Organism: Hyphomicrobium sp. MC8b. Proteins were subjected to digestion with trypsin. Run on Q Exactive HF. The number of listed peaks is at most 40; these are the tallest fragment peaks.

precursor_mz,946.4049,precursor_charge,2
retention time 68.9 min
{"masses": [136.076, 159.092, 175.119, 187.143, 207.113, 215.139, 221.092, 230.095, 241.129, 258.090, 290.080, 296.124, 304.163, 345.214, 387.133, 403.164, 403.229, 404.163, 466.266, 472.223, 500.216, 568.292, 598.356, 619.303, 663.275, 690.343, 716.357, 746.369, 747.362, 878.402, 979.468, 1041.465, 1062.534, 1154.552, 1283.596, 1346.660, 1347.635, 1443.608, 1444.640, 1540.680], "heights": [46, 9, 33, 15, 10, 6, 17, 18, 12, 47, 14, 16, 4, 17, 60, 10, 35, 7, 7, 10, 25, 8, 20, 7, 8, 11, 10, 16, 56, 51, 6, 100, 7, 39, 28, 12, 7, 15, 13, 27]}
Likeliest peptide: YGMPC[Carbamidomethyl]EIYMGATDVER
Confidence in the match: very high
Monoisotopic mass: 1890.7950 Da
Intensity explained: 73%
Bonds covered: 12 of 15
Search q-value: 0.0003
Observed mass: 1890.795 Da
Assigned peaks:
Imm-Y: 136.076
y1: 175.119
b2: 221.092
internal-PC[Carbamidomethyl]-CO: 230.095
internal-PC[Carbamidomethyl]: 258.090
internal-C[Carbamidomethyl]E: 290.080
y2: 304.163
internal-PC[Carbamidomethyl]E: 387.133
internal-C[Carbamidomethyl]EI: 403.164
y3: 403.229
internal-PC[Carbamidomethyl]EI: 500.216
y5: 619.303
y6: 690.343
y7: 747.362
y8: 878.402
y9: 1041.465
y10: 1154.552
y11: 1283.596
y13: 1540.680